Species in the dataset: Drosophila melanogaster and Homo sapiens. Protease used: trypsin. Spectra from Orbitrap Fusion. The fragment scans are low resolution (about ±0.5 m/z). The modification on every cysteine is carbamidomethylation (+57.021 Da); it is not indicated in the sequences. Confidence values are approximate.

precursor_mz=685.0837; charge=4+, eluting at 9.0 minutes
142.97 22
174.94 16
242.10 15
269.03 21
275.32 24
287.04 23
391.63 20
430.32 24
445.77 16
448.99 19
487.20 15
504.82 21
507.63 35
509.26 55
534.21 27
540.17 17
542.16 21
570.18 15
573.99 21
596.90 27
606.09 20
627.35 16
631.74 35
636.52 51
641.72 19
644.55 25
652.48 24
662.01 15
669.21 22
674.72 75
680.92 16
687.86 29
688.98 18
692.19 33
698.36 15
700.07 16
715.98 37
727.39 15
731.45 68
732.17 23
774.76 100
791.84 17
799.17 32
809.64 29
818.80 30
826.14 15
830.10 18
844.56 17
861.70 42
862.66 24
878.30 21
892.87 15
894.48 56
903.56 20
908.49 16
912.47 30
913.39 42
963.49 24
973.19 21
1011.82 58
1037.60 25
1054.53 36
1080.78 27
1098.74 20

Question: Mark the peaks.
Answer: 275.32 y2+ +KK, 509.26 y4+ +PH, 644.55 y11++, 687.86 y12++ +S, 731.45 y13++ +S, 774.76 y14++ +S, 818.80 y15++ +S, 861.70 y16++ +S, 912.47 y17++ +T, 1011.82 y19++ +PT, 674.72 y19+++, 1098.74 y21++ +SS, 142.97 b2+ +AA, 542.16 b6+, 698.36 b8-H2O+, 1037.60 b22-H2O++, 680.92 p-H2O++++

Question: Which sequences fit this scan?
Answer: AASQALSSPTTSSSSSSNTTTHHPHKK
ID confidence: secure, 99%

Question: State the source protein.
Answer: Checkpoint suppressor 1-like, isoform A (CHES-1-like, Q9W3Q5, Drosophila melanogaster), residues 376 to 402 (not unique: other genes encoding it, 1).

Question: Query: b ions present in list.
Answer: b2 and b6.

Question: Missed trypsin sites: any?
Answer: Missed sites: 1, after K26.

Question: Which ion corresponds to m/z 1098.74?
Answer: m/z 1098.74 is identified as y21++, representing the last 21 residues (SSPTTSSSSSSNTTTHHPHKK), charge 2+.